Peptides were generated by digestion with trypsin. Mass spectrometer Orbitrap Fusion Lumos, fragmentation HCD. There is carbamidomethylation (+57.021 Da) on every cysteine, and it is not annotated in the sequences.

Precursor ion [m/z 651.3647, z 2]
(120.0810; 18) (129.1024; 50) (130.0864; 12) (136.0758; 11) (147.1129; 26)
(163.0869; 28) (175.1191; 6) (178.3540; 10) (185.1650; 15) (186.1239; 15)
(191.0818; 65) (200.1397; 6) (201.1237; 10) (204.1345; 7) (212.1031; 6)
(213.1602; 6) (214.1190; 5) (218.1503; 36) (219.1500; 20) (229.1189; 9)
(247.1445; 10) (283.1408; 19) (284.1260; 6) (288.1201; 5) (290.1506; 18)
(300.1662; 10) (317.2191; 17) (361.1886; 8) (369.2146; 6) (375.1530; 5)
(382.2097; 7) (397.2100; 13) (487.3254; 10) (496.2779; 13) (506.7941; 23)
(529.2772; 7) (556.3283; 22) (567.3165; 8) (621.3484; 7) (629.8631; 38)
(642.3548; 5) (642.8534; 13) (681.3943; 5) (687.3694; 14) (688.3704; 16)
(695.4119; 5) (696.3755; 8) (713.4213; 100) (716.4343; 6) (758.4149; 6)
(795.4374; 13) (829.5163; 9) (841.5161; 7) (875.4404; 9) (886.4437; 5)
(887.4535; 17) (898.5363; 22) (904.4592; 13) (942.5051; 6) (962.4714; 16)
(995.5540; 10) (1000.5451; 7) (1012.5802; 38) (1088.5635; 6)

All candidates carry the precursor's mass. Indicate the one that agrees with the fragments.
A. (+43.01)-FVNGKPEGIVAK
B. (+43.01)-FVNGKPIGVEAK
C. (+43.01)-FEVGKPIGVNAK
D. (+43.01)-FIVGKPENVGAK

Selected: A, (+43.01)-FVNGKPEGIVAK. Matched b and y ions by option: 12 for A, 10 for B, 4 for C and 4 for D.

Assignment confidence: 90%
Matched peaks:
y1 147.11
y2 218.15
y3 317.22
y5 487.33
y7 713.42
y8 841.52
y9 898.54
y10 1012.58
y10++ 506.79
y11++ 556.33
b1 191.08
b2 290.15
y1-H2O 129.10
y1-NH3 130.09
y2-H2O 200.14
y2-NH3 201.12
y7-H2O 695.41
y10-NH3 995.55
a1 163.09
precursor-H2O++ 642.35
precursor-NH3++ 642.85
int(IV-CO) 185.17
int(GK) 186.12
int(IV) 213.16
int(VN) 214.12
int(PEG) 284.13
int(NGK) 300.17
int(PEGI) 397.21
int(PEGIV) 496.28
int(PEGIVA) 567.32
F immonium 120.08